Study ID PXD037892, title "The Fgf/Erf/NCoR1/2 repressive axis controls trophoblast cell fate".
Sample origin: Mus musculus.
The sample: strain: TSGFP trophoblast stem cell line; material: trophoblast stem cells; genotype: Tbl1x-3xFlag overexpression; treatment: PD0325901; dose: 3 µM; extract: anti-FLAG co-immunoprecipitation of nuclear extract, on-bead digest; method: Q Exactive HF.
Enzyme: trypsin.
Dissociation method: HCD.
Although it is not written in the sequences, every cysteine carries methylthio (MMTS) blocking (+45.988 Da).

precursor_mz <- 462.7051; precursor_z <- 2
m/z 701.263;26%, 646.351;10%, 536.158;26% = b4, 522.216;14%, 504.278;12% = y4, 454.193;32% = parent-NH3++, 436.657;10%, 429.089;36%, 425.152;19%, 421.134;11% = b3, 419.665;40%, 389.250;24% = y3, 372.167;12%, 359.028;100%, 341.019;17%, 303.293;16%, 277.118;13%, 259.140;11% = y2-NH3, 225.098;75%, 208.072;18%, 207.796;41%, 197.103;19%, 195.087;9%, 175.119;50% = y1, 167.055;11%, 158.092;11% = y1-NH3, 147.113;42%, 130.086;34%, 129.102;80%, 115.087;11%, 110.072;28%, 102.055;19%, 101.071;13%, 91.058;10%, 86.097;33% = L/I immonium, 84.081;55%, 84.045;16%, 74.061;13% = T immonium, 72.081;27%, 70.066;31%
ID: RCDDLTR
Assignment confidence: favoured, 80%
Lower-ranked matches: another sequence or form (outside chance, 20%)